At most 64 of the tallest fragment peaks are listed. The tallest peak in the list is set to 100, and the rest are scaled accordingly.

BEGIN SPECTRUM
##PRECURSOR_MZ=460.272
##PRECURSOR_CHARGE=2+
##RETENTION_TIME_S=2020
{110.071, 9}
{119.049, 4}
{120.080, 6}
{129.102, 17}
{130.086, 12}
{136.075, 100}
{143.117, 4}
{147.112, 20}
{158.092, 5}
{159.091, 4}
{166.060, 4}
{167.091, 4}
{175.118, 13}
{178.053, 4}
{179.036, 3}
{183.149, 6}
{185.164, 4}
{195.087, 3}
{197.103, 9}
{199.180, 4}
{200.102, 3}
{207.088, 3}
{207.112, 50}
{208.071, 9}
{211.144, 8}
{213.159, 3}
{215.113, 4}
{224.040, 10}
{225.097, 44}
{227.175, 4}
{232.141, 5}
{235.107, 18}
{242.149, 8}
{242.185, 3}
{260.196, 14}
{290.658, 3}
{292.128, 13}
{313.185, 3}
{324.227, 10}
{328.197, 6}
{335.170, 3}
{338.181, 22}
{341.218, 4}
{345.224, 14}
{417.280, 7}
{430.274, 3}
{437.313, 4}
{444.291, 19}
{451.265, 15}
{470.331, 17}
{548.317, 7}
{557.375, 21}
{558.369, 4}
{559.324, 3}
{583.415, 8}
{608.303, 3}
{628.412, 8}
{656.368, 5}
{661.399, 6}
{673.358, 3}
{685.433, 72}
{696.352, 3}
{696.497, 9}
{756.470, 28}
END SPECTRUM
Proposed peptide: YAGALVLGR
Assignment confidence: near certain, 99%
Not ruled out: none in contention
Calculated mass: 918.5287 Da
Matched intensity: 56%
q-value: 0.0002
Neutral mass: 918.529 Da
Explained peaks: 175.118: y1 | 232.141: y2 | 345.224: y3 | 444.291: y4 | 557.375: y5 | 628.412: y6 | 685.433: y7 | 756.470: y8 | 235.107: b2 | 292.128: b3 | 158.092: y1-NH3 | 215.113: y2-NH3 | 328.197: y3-NH3 | 207.112: a2 | 451.265: precursor-H2O++ | 185.164: int. LV-CO | 200.102: int. AGA | 213.159: int. LV | 242.149: int. GAL | 313.185: int. AGAL | 341.218: int. GALV | 136.075: immonium Y

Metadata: Digestion was done with trypsin. The mass spectrometer used for acquisition was Q Exactive HF.